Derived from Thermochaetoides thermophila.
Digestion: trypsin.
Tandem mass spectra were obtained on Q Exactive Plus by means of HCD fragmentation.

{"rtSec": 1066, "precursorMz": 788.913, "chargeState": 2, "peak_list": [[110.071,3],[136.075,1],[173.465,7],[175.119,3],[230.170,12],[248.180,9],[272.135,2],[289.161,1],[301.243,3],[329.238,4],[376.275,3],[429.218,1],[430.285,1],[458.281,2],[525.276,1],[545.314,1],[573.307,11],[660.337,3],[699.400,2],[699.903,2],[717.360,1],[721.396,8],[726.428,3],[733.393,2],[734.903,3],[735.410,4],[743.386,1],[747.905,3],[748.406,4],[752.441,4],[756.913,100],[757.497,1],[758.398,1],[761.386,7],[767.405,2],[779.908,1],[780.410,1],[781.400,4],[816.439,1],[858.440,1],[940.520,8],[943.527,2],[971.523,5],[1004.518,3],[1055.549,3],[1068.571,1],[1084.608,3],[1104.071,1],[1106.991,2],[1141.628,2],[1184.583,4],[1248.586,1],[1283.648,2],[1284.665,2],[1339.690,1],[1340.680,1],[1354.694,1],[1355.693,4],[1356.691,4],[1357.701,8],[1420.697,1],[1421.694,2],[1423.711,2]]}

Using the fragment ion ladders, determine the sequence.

For the precursor at m/z 788.913 in charge state 2+, the neutral mass is 1575.811 Da.

y ions read from the C-terminal end; the starting point is water plus a proton (19.018):
y1 175.119: +156.101 = R
y2 289.161: +114.042 = N
y? 816.439: +527.278 = residues not identified by this step
y? 1004.518: +188.079 = perhaps G + M, or S + T (order unknown)
y? 1248.586: +244.068 = perhaps D + E (order unknown)
Step from the final y ion to the whole peptide (MH+): 328.23 = V with the terminal +229.16

The b ions, taken from the N-terminus, build up from a proton (1.007):
b1 329.238: +328.231 = V with the terminal +229.16
b2 458.281: +129.043 = E
b3 573.307: +115.026 = D
b4 660.337: +87.030 = S
b5 761.386: +101.049 = T
b6 858.440: +97.054 = P
b7 971.523: +113.083 = L/I
b8 1084.608: +113.085 = L/I
b9 1141.628: +57.020 = G
Spacing between the final b ion and MH+ minus water: 417.18 = residues not identified by this step

From b 1141.628, y 289.161 and the neutral mass: 147.04 = M(+15.99)

Calculated mass 1575.813 Da; matched peptide (tmt)-VEDSTPILGM(ox)NR. The steps do not tell L from I, so the letters chosen there are not shown by the ladders.

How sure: confident, 99%
Peak annotations: 175.119 = y1, 230.170 = cleaved tag, 272.135 = y2-NH3, 289.161 = y2, 301.243 = a1, 329.238 = b1, 429.218 = y4-CH4SO, 430.285 = a2, 458.281 = b2, 545.314 = a3, 573.307 = b3, 660.337 = b4, 733.393 = a5, 752.441 = y7-CH4SO, 756.913 = p-CH4SO^2, 761.386 = b5, 779.908 = p-H2O^2, 780.410 = p-H2O^2 13C, 816.439 = y7, 858.440 = b6, 940.520 = y9-CH4SO, 943.527 = a7, 971.523 = b7, 1004.518 = y9, 1055.549 = y10-CH4SO, 1084.608 = b8, 1141.628 = b9, 1184.583 = y11-CH4SO, 1248.586 = y11